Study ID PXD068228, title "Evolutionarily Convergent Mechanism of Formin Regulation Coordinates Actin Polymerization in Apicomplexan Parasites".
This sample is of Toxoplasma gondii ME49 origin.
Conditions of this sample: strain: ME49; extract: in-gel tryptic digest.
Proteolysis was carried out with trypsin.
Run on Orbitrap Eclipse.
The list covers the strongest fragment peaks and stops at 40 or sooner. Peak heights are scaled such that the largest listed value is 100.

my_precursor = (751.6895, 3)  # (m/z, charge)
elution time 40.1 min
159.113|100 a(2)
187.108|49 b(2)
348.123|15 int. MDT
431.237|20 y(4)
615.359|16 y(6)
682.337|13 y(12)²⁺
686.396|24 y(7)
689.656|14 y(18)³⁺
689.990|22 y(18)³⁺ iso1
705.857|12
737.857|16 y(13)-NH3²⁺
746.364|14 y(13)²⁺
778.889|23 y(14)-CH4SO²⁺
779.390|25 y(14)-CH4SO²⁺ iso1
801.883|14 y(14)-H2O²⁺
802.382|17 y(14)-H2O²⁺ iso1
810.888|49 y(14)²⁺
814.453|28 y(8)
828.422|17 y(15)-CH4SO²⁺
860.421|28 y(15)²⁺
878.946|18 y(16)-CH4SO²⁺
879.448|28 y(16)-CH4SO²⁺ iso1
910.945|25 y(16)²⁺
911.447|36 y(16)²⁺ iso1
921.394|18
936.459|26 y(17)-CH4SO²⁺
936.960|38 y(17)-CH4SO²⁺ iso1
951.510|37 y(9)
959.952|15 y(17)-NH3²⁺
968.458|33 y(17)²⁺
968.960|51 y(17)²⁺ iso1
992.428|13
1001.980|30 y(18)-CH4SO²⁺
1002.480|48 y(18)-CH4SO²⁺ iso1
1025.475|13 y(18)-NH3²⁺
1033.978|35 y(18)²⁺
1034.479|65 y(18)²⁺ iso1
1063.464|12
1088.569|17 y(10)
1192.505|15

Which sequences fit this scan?
SVMDTVEQM(ox)QHHQAAIAANR
Certainty: very strong, 99%